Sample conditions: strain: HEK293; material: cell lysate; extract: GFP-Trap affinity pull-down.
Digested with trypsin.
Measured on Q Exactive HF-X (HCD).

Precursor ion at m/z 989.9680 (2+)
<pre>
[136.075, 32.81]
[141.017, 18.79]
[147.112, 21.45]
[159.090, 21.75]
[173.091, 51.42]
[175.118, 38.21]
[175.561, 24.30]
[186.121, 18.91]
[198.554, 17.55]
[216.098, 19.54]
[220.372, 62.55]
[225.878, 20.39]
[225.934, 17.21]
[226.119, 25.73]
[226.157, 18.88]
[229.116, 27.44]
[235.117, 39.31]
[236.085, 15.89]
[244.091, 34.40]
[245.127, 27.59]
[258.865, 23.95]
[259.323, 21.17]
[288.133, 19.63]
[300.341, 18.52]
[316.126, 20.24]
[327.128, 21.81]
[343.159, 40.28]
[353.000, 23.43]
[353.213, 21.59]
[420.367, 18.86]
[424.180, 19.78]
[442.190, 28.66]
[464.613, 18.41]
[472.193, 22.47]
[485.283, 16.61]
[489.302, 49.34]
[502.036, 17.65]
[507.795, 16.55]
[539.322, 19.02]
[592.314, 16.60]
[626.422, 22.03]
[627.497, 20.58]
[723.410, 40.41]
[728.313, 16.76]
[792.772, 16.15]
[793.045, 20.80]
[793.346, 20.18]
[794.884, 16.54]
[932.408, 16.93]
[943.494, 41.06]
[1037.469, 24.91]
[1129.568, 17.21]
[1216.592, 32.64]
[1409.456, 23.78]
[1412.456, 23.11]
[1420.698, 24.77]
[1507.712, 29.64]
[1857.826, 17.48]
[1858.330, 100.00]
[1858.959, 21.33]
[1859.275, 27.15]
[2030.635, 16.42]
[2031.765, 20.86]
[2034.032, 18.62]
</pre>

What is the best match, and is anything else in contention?
IDNESGFSWGYPHPFLI
ID confidence: 99%

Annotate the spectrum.
y4 (489.302); y8 (943.494); y6 (723.410); b3 (343.159); imm Y (136.075); y10 (1216.592); y13 (1507.712); b2 (229.116); y12 (1420.698); b4 (472.193); imm W (159.090); y9 (1129.568); int PHPFL (592.314)

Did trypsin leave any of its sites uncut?
Count: 0.